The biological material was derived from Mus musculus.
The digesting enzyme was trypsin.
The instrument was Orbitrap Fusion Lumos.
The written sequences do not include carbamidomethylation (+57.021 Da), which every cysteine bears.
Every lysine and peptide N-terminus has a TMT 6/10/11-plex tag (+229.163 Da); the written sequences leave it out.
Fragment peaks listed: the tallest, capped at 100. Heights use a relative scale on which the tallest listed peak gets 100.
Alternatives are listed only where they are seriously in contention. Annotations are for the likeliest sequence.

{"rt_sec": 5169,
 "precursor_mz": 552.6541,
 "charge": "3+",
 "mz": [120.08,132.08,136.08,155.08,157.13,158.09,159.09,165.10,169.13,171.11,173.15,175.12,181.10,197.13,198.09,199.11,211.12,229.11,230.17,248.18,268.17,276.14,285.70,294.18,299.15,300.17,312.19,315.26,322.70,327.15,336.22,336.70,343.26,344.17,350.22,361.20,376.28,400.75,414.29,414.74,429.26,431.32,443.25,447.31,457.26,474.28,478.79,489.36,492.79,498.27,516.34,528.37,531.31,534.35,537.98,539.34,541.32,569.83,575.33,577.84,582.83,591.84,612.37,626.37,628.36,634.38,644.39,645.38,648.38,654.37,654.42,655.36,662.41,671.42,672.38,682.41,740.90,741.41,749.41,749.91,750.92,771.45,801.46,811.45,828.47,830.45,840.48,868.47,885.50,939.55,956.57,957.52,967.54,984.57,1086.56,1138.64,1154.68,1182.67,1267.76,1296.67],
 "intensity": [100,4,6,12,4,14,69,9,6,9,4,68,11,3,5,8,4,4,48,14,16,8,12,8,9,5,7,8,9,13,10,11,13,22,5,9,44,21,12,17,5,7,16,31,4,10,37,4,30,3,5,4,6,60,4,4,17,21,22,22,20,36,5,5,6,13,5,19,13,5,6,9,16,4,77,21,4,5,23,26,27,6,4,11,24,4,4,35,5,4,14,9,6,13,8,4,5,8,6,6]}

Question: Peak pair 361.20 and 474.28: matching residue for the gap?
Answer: A gap of 113.08 fits leucine or isoleucine (L/I), residue mass 113.08.

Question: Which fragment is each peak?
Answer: y1-NH3+ at 158.09, immonium W at 159.09, internal VP-CO at 169.13, internal PT-CO at 171.11, y1+ at 175.12, internal PT-H2O at 181.10, internal VP at 197.13, internal PT at 199.11, intact tag at 230.17, b3++ at 285.70, internal PTL-H2O at 294.18, internal LW at 300.17, internal PTL at 312.19, a1+ at 315.26, y5++ at 336.70, b1+ at 343.26, y2-NH3+ at 344.17, b4++ at 350.22, y2+ at 361.20, b2+ at 414.29, b5++ at 414.74, b6++ at 443.25, y3-NH3+ at 457.26, y3+ at 474.28, b7++ at 492.79, internal PTLW at 498.27, b8++ at 541.32, y4+ at 575.33, b9-H2O++ at 582.83, b9++ at 591.84, b10++ at 648.38, y5-H2O+ at 654.37, y5-NH3+ at 655.36, y5+ at 672.38, b4-NH3+ at 682.41, y6+ at 771.45, b5-NH3+ at 811.45, b5+ at 828.47, b6-NH3+ at 868.47, b6+ at 885.50, a7+ at 956.57, y8+ at 957.52, b7-NH3+ at 967.54, b7+ at 984.57, y9+ at 1086.56, a9+ at 1154.68, b9+ at 1182.67, y11-NH3+ at 1296.67

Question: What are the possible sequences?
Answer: IAREEGVPTLWR [almost certain]